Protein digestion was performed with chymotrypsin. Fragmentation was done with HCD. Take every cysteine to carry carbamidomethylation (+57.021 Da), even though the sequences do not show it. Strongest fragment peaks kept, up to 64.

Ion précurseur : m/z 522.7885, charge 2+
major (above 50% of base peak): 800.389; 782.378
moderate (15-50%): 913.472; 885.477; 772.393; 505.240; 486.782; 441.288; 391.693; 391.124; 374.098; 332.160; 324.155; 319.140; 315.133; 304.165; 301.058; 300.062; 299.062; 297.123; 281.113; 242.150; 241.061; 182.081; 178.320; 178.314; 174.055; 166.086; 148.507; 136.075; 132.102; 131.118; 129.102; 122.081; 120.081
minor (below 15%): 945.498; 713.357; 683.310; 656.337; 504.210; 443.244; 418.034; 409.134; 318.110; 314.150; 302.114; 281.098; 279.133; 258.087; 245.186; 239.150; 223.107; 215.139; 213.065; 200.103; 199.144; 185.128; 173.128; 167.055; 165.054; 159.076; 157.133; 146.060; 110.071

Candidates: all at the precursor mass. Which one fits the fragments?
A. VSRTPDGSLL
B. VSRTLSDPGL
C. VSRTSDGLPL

Result: A, VSRTPDGSLL. b and y ions with a match: 7 for A, 3 for B and 3 for C.

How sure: very high, 99%
Fragment annotation:
* 132.102 = y1
* 245.186 = y2
* 945.498 = y9
* 656.337 = b6
* 713.357 = b7
* 800.389 = b8
* 913.472 = b9
* 782.378 = b8-18
* 391.693 = b8-18(2+)
* 772.393 = a8
* 885.477 = a9